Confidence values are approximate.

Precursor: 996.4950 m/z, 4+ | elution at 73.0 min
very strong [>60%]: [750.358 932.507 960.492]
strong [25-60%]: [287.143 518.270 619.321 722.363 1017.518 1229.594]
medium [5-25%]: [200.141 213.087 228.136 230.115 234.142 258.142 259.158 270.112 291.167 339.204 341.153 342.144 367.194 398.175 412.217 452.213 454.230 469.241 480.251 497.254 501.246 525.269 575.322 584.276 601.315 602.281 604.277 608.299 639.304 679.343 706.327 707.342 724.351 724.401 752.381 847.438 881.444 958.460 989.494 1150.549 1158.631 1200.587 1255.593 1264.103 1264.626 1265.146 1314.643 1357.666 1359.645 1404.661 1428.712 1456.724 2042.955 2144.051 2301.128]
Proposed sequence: RFVDTMPIGPDQVQVGVTQFSNTARDEIELNAYGSK (0.99)
Calculated mass: 3981.9531 Da; Intensity explained: 72%; Observed mass: 3981.951 Da
Annotation:
213.087 → PD internal
228.136 → QV internal
230.115 → TQ internal
234.142 → y2
291.167 → y3
454.230 → y4
501.246 → b4-NH3
518.270 → b4
525.269 → y5
601.315 → b5-H2O
602.281 → b5-NH3
608.299 → PIGPDQ internal
619.321 → b5
639.304 → y6
679.343 → b12 2+
722.363 → a6
724.351 → y13-H2O 2+
750.358 → b6
752.381 → y7
881.444 → y8
932.507 → a8
960.492 → b8
989.494 → y27 3+
1017.518 → b9
1150.549 → y21 2+
1200.587 → b22-NH3 2+
1229.594 → b11
1255.593 → y23-NH3 2+
1264.103 → y23 2+
1357.666 → b12
1456.724 → b13
2042.955 → y18
2144.051 → y19

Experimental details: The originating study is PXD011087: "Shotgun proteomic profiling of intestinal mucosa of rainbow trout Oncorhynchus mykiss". Species of origin: Oncorhynchus mykiss. The sample: material: posterior intestinal mucosa; treatment: mock exposure (sterile tryptic soya broth); time: 3 days post exposure; extract: FASP tryptic digest. Digested with trypsin. Instrument: TripleTOF 5600.